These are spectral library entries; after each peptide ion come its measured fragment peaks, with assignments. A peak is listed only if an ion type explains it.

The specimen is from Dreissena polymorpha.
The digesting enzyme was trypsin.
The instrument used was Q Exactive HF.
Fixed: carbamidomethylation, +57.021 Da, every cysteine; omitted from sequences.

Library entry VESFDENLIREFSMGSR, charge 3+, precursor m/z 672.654
894.423|1.00 y15²⁺, 201.123|0.80 a2, 719.857|0.48 y12²⁺, 229.118|0.43 b2
175.119|0.29 y1, 958.937|0.26 y16²⁺, 777.370|0.22 y13²⁺, 655.337|0.21 y11²⁺
850.902|0.20 y14²⁺, 207.112|0.19 int SF-CO, 684.303|0.16 y6, 950.447|0.16 y16-H2O²⁺ 13C
1065.512|0.13 y9-NH3, 949.940|0.11 y16-H2O²⁺, 885.429|0.10 y15-H2O²⁺, 813.360|0.10 y7
952.434|0.10 y8-NH3, 302.141|0.09 y3-NH3, 485.230|0.09 y8²⁺, 235.106|0.07 int SF
Conf.: confident

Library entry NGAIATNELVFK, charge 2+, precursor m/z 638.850
243.109|1.00 b3, 172.071|0.60 b2, 129.102|0.58 y1-H2O, 120.081|0.42 Imm-F
921.505|0.36 y8, 226.082|0.25 b3-NH3, 731.406|0.24 y6-H2O, 294.181|0.23 y2
147.113|0.19 y1, 215.113|0.19 a3, 1034.591|0.19 y9, 850.467|0.14 y7
130.086|0.14 y1-NH3, 393.247|0.12 y3, 458.222|0.11 int TNEL, 357.176|0.11 int NEL
506.333|0.11 y4, 416.177|0.11 int ATNE, 144.077|0.10 a2, 244.092|0.09 int NE
Conf.: confident

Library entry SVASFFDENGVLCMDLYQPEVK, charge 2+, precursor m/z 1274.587
472.277|1.00 y4, 1395.669|0.34 y11, 246.181|0.25 y2, 1282.587|0.23 y10
227.102|0.19 int PE, 583.309|0.16 y5-NH3, 1551.754|0.15 y13, 187.108|0.14 b2
763.402|0.14 y6, 876.480|0.14 y7, 582.326|0.12 y5-H2O, 327.167|0.11 b4-H2O
600.336|0.11 y5, 1122.547|0.10 y9, 991.507|0.10 y8, 235.108|0.10 int SF
474.236|0.10 b5-H2O, 326.171|0.09 int PEV, 355.162|0.09 int QPE, 258.146|0.09 b3
410.168|0.09 int FFD, 497.200|0.08 int SFFD, 407.105|0.05 int CMD, 207.113|0.05 int SF-CO
520.191|0.05 int LCMD, 1909.869|0.04 y16
Conf.: confident

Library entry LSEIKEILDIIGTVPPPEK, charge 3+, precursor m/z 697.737
567.315|1.00 y5, 470.262|0.36 y4, 1041.584|0.34 b9, 824.450|0.17 y8
1154.662|0.16 b10, 373.208|0.16 y3, 201.124|0.11 b2, 813.475|0.10 b7
700.390|0.07 b6, 183.113|0.06 b2-H2O, 330.166|0.06 b3, 173.129|0.06 a2
521.297|0.05 b9²⁺, 926.559|0.05 b8, 195.113|0.05 int PP, 312.157|0.05 b3-H2O
229.119|0.05 int LD, 666.387|0.05 y6, 806.439|0.04 y8-H2O, 549.308|0.04 y5-H2O
258.146|0.04 y2-H2O
Conf.: confident